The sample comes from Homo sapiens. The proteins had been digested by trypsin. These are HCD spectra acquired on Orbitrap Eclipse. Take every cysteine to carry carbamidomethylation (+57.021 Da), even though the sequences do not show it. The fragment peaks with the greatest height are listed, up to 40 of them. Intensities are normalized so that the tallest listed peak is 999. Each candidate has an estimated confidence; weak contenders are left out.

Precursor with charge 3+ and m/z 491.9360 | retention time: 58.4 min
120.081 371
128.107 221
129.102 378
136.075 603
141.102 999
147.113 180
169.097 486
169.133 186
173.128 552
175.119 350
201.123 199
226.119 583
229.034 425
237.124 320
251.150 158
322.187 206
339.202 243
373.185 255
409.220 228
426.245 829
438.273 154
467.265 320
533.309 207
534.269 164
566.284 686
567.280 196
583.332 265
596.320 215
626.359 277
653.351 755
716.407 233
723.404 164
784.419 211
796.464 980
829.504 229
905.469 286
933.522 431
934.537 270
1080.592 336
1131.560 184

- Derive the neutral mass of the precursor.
  1472.786 Da. Working: subtract the proton mass 1.00728 from the m/z, then multiply by 3.

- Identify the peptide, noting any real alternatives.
  PAPQFHGLTVPGPR
Estimated probability: 0.99
Runners-up: n/a

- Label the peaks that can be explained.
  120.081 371 imm F
128.107 221 unassigned
129.102 378 unassigned
136.075 603 unassigned
141.102 999 a2
147.113 180 unassigned
169.097 486 b2
169.133 186 unassigned
173.128 552 int. TV-CO
175.119 350 y1
201.123 199 int. TV
226.119 583 int. PQ
229.034 425 unassigned
237.124 320 unassigned
251.150 158 unassigned
322.187 206 unassigned
339.202 243 unassigned
373.185 255 int. PQF
409.220 228 y4-NH3
426.245 829 y4
438.273 154 unassigned
467.265 320 y9 2+
533.309 207 unassigned
534.269 164 unassigned
566.284 686 unassigned
567.280 196 unassigned
583.332 265 unassigned
596.320 215 y11-NH3 2+
626.359 277 y6
653.351 755 y12 2+
716.407 233 unassigned
723.404 164 unassigned
784.419 211 unassigned
796.464 980 y8
829.504 229 unassigned
905.469 286 unassigned
933.522 431 y9
934.537 270 unassigned
1080.592 336 y10
1131.560 184 unassigned

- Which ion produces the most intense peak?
  m/z 141.102 = a2; the first 2 residues (PA), charge 1+, minus CO.